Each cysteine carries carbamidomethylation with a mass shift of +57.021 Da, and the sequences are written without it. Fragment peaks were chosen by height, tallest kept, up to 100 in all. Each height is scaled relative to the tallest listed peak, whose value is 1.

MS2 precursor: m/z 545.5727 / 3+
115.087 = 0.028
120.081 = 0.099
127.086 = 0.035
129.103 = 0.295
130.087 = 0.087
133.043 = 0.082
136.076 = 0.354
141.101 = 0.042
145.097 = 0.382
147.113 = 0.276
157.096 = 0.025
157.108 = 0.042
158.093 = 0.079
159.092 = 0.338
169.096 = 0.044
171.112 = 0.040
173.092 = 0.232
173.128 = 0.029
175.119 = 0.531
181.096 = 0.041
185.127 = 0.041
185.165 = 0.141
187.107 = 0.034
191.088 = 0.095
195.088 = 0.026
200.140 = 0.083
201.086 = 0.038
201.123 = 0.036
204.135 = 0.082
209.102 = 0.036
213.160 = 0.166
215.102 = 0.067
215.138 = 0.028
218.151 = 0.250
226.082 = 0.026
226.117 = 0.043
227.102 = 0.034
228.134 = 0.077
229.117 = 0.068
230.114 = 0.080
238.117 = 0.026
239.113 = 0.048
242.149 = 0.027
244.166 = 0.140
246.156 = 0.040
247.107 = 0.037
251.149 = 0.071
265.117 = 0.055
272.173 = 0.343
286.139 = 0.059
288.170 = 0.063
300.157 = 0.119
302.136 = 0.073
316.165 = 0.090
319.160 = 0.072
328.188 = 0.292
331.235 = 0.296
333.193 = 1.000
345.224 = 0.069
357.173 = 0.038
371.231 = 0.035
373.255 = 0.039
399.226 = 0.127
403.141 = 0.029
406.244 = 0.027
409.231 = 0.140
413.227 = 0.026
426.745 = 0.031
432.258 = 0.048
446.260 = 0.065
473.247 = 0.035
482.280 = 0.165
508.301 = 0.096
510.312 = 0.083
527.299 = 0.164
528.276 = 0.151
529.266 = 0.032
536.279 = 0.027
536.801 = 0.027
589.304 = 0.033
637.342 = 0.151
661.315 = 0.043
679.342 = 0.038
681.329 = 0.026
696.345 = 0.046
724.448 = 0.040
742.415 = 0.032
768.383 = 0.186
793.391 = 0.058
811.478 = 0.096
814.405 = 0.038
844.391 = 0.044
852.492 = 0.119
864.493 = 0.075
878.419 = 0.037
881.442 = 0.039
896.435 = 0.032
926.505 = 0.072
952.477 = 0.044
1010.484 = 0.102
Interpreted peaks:
| m/z | ion |
|---|---|
| 133.043 | imm C(cam) |
| 136.076 | imm Y |
| 145.097 | a2 |
| 157.108 | y1-H2O |
| 158.093 | y1-NH3 |
| 173.092 | b2 |
| 175.119 | y1 |
| 272.173 | y2 |
| 302.136 | b3 |
| 403.141 | internal CNQ |
| 409.231 | y3 |
| 508.301 | y4 |
| 637.342 | y5 |
| 768.383 | y6 |
| 896.435 | y7 |
| 1010.484 | y8 |
Peptide call: TAEYCNQMEVHPR
Confidence: very high, 99%
Modifications: only the fixed ones; Calculated mass: 1633.6977 Da; Matched intensity: 28%; Cleavages seen: 10 of 12; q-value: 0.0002; Protein's organism: Streptomyces rimosus; Precursor neutral mass: 1633.696 Da; Residues the ladder does not order: T1-A2, Y4-C5

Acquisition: The sample was sourced from Streptomyces rimosus subsp. rimosus. Sample conditions: material: cells. Proteins were digested with trypsin. MS/MS acquired on Q Exactive HF. These are deconvoluted peaks, so an ion of higher charge, the precursor included, can appear at its 1+ m/z.